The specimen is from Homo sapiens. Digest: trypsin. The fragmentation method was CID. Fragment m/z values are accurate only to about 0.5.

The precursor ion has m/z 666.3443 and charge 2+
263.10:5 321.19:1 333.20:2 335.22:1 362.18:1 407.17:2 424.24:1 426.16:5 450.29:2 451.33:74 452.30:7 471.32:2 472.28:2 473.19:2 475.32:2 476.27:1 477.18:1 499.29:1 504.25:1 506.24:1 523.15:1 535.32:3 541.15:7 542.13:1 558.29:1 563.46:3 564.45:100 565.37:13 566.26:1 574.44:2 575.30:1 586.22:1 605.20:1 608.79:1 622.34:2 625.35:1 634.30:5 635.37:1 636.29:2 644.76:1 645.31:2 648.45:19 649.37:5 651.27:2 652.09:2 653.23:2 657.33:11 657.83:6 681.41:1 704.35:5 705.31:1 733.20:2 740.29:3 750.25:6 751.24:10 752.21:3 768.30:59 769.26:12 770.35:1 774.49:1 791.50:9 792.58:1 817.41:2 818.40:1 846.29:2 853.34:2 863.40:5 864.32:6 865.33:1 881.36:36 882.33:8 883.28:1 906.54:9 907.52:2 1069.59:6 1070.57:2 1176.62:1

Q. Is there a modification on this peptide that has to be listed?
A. Affirmative: oxidation on M2 and a TMTpro tag on K8.

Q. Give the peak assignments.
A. 263.10 (b2), 426.16 (b3), 451.33 (y1), 452.30 (y1 13C), 535.32 (y6 2+), 541.15 (b4), 542.13 (b4 13C), 564.45 (y2), 565.37 (y2 13C), 651.27 (b5-H2O), 657.33 (p-H2O 2+), 740.29 (a6), 750.25 (b6-H2O), 751.24 (b6-NH3), 752.21 (b6-NH3 13C), 768.30 (b6), 769.26 (b6 13C), 791.50 (y4), 792.58 (y4 13C), 863.40 (b7-H2O), 864.32 (b7-NH3), 865.33 (b7-NH3 13C), 881.36 (b7), 882.33 (b7 13C), 906.54 (y5), 907.52 (y5 13C), 1069.59 (y6), 1070.57 (y6 13C)

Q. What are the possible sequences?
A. {"DM[+15.9949]YDQVLK[+304.2071]": "near certain, 99%"}